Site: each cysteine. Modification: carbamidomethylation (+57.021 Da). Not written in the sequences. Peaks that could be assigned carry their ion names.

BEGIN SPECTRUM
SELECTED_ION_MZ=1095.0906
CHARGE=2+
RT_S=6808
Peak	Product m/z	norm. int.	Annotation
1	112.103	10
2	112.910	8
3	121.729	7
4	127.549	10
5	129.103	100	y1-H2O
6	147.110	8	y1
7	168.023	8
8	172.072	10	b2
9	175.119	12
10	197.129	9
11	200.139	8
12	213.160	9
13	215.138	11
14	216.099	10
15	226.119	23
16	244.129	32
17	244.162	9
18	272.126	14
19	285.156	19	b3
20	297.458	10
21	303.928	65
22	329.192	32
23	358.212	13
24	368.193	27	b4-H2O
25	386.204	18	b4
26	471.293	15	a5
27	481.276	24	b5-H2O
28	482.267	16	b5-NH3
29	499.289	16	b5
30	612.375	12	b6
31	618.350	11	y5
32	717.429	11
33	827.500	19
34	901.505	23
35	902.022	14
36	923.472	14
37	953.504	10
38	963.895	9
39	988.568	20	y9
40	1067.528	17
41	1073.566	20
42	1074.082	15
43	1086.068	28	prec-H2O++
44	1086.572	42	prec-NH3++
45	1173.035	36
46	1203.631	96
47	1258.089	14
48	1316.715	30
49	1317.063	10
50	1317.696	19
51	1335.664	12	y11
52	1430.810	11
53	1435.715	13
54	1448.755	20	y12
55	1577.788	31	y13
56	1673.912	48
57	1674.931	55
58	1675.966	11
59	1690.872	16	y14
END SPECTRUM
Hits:
1) NGLTLIELW[Dioxidation]EGLTVDDIKK	0.85
Chemical formula: C98H161N23O33
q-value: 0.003
From protein: Succinyl-CoA:3-ketoacid coenzyme A transferase 1, mitochondrial (Oxct1, Q9D0K2)
Taxon: Mus musculus
Residues whose order the peaks leave open: N1-G2, W9-E10, G11-V14, D15-K18

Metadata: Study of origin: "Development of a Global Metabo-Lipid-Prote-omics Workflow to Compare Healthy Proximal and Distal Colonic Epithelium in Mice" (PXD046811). Organism: Mus musculus. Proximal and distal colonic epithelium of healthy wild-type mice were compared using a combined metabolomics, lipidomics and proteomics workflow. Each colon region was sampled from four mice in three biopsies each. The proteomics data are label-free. Sample details: genotype: wild type; health: healthy. Peptides were produced with trypsin as the protease. MS/MS on Q Exactive HF-X, fragmentation by HCD.